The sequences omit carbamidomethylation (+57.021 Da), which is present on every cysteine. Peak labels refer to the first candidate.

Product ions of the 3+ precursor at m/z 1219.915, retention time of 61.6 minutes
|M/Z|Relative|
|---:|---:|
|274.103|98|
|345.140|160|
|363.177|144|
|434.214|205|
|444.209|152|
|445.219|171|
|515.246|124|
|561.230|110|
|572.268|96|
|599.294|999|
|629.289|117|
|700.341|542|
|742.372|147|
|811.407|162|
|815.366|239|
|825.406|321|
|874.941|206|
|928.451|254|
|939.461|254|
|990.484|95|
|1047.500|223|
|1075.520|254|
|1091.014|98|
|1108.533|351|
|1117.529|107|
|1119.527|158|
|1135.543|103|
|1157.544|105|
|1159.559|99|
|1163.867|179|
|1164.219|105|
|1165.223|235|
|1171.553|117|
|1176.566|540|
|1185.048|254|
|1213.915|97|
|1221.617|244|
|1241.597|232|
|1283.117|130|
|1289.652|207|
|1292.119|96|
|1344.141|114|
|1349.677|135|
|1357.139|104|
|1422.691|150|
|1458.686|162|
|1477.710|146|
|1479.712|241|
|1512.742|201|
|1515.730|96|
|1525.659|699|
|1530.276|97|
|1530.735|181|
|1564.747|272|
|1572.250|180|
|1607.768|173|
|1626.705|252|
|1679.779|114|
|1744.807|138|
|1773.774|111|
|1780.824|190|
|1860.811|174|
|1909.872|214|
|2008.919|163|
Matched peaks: 445.219 y(4), 599.294 y(6), 700.341 y(7), 815.366 y(8), 928.451 y(9), 1075.520 y(10), 1176.566 y(11), 1289.652 y(12), 1477.710 y(14), 1564.747 y(15), 1679.779 y(16), 1780.824 y(17), 1909.872 y(18), 2008.919 y(19), 1344.141 y(25)^2+, 1458.686 y(27)^2+, 1572.250 y(30)^2+, 1607.768 y(31)^2+, 444.209 b(5), 515.246 b(6), 572.268 b(7), 629.289 b(8), 742.372 b(9), 1108.533 b(12), 1221.617 b(13), 1349.677 b(15), 1512.742 b(16), 825.406 b(17)^2+, 874.941 b(18)^2+, 939.461 b(19)^2+, 1047.500 b(21)^2+, 1091.014 b(22)^2+, 1119.527 b(23)^2+, 1185.048 b(24)^2+, 1241.597 b(25)^2+, 1292.119 b(26)^2+, 1479.712 b(29)^2+, 1283.117 b(26)-H2O^2+, 1357.139 b(27)-NH3^2+, 1213.915 precursor-H2O^3+, 274.103 internal SGE, 345.140 internal ASGE, 363.177 internal PGHA, 434.214 internal PGHAA
Call: VASGEAGGITQHIGAYHVETDSGMITFLDTPGHAAF
P(correct): 99%
Alternatives: nothing close
Matched intensity: 74%
Backbone bonds with an ion: 25 of 35
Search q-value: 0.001
Species: Photorhabdus laumondii
Observed mass: 3656.723 Da

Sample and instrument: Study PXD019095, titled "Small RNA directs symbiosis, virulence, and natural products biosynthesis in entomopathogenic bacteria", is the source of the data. The sample is from Photorhabdus laumondii. Proteins were cut into peptides with trypsin. Mass spectrometer: Q Exactive.